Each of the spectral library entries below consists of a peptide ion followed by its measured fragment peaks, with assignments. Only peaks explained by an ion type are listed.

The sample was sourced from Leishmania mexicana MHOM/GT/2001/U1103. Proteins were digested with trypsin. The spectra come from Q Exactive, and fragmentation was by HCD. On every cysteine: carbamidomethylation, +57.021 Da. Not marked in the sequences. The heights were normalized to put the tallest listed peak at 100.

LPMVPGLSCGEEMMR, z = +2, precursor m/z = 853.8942
* 183.149 -> 14 a_2;
* 201.105 -> 11 int PM-CO;
* 201.123 -> 14 int LS;
* 211.144 -> 26 b_2;
* 229.100 -> 25 int PM;
* 258.145 -> 4 int GLS;
* 268.165 -> 10 int PGL;
* 324.173 -> 14 b_3-H2O;
* 328.168 -> 15 int PMV;
* 342.183 -> 18 b_3;
* 413.258 -> 11 a_4;
* 437.200 -> 6 y_3;
* 441.251 -> 6 b_4;
* 566.241 -> 7 y_4;
* 633.768 -> 6 y_11²⁺;
* 912.340 -> 5 y_7;
* 994.486 -> 5 b_10-H2O;
* 999.374 -> 13 y_8;
* 1112.466 -> 5 y_9;
* 1169.469 -> 11 y_10;
* 1248.510 -> 4 y_11-H2O;
* 1249.503 -> 6 y_11-NH3;
* 1266.528 -> 100 y_11;
* 1365.600 -> 4 y_12;
* 1496.637 -> 6 y_13
Confidence in the match: 0.99

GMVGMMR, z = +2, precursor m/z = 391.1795
* 189.069 -> 21 b_2;
* 288.136 -> 8 b_3;
* 289.133 -> 36 y_2-NH3;
* 306.160 -> 9 y_2;
* 420.174 -> 6 y_3-NH3;
* 437.201 -> 11 y_3;
* 477.194 -> 11 y_4-NH3;
* 494.221 -> 100 y_4;
* 576.266 -> 7 y_5-NH3;
* 593.289 -> 64 y_5
Confidence in the match: 0.98

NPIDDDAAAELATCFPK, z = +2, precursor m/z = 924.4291
* 183.149 -> 44 int PI-CO;
* 184.109 -> 21 a_2;
* 195.076 -> 30 b_2-NH3;
* 211.145 -> 20 int PI;
* 212.103 -> 34 b_2;
* 226.155 -> 17 y_2-H2O;
* 244.165 -> 100 y_2;
* 307.176 -> 27 b_3-H2O;
* 308.160 -> 89 b_3-NH3;
* 314.171 -> 7 int AEL;
* 325.187 -> 60 b_3;
* 326.169 -> 29 int PID;
* 329.146 -> 7 int DAAA;
* 346.087 -> 17 int DDD;
* 391.233 -> 41 y_3;
* 417.123 -> 12 int DDDA;
* 441.199 -> 31 int PIDD;
* 538.209 -> 11 b_5-NH3;
* 551.264 -> 39 y_4;
* 556.225 -> 17 int PIDDD;
* 652.317 -> 52 y_5;
* 653.240 -> 14 b_6-NH3;
* 723.349 -> 49 y_6;
* 836.432 -> 33 y_7;
* 965.470 -> 27 y_8;
* 1012.426 -> 13 b_10;
* 1036.515 -> 57 y_9;
* 1107.545 -> 42 y_10;
* 1178.579 -> 26 y_11;
* 1293.603 -> 7 y_12;
* 1408.638 -> 8 y_13;
* 1523.674 -> 48 y_14
Confidence in the match: 0.99